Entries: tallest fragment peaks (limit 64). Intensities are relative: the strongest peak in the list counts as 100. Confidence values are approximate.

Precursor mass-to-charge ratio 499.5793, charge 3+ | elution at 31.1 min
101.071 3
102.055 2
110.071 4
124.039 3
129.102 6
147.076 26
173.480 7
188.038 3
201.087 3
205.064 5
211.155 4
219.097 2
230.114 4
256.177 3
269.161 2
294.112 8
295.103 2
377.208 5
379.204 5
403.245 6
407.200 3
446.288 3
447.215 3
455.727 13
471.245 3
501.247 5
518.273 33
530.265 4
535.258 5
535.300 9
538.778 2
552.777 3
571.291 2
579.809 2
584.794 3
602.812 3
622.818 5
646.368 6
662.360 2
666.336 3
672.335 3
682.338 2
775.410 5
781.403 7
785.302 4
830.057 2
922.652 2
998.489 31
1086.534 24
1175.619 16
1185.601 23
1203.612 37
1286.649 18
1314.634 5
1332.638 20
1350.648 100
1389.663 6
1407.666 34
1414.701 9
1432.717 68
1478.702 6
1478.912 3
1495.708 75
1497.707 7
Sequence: RVFDKEGNGTVM[Oxidation]GA [99%]
Modifications: oxidation on M12
Precursor error: +4.8 ppm
Share of listed intensity explained: 54%
Bond coverage: 9 of 13
Precursor neutral mass: 1495.716 Da
Order taken from the database: R1-V2, G7-T10
Assigned peaks: 102.06 [imm E] | 147.08 [y(2)] | 205.06 [int. M[Oxidation]G] | 230.11 [y(3)-CH4SO] | 256.18 [b(2)] | 294.11 [y(3)] | 379.20 [b(6)-H2O++] | 403.25 [b(3)] | 501.25 [b(4)-NH3] | 518.27 [b(4)] | 552.78 [b(10)++] | 646.37 [b(5)] | 775.41 [b(6)] | 1086.53 [b(10)-H2O] | 1175.62 [a(11)] | 1185.60 [b(11)-H2O] | 1203.61 [b(11)] | 1286.65 [b(12)-CH4SO] | 1332.64 [b(12)-H2O] | 1350.65 [b(12)] | 1389.66 [b(13)-H2O] | 1407.67 [b(13)]

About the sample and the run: This sample is of Homo sapiens origin. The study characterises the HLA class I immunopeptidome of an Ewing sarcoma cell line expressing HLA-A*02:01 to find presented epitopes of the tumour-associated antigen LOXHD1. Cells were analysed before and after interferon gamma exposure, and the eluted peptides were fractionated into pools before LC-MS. These are peptides measured without any protease digest. These spectra were measured on Orbitrap Fusion.